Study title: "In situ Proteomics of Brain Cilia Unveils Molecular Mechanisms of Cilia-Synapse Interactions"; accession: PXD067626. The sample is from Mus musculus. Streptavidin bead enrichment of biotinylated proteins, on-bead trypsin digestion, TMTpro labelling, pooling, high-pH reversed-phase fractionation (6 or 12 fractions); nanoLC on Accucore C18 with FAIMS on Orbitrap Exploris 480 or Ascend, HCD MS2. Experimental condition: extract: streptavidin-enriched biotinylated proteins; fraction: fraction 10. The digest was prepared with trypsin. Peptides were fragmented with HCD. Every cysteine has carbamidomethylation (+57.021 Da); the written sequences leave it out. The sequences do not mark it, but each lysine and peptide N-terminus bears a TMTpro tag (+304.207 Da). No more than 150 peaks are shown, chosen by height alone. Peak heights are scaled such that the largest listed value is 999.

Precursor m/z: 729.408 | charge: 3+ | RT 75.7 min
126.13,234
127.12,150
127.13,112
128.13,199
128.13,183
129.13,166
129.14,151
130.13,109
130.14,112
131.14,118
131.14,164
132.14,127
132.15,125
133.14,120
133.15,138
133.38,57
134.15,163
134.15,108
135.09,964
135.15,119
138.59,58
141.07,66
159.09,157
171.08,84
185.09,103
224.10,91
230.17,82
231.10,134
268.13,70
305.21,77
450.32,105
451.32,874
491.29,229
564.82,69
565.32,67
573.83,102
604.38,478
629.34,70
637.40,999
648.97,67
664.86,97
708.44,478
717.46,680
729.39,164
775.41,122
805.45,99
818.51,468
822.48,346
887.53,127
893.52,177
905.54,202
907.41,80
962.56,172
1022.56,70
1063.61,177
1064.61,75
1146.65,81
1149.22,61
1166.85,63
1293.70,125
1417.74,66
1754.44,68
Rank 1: WLLTSGTTEANAWK
Confidence: 99%
Intensity explained: 76%
Bonds covered: 13 of 13
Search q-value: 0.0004
From protein: Streptavidin (P22629)
Location: 132-145
Ions assigned: 451.32 y1, 637.40 y2, 708.44 y3, 822.48 y4, 893.52 y5, 1022.56 y6, 491.29 b1, 604.38 b2, 717.46 b3, 818.51 b4, 905.54 b5, 962.56 b6, 1063.61 b7, 1293.70 b9, 805.45 y4-NH3, 887.53 b5-H2O, 1146.65 b8-H2O, 231.10 int TE, 159.09 immonium W, 305.21 intact tag, 126.13 tag reporter, 127.12 tag reporter, 127.13 tag reporter, 128.13 tag reporter, 128.13 tag reporter, 129.13 tag reporter, 129.14 tag reporter, 130.13 tag reporter, 130.14 tag reporter, 131.14 tag reporter, 131.14 tag reporter, 132.14 tag reporter, 132.15 tag reporter, 133.14 tag reporter, 133.15 tag reporter, 134.15 tag reporter, 134.15 tag reporter, 135.15 tag reporter, 1064.61 b7 M+1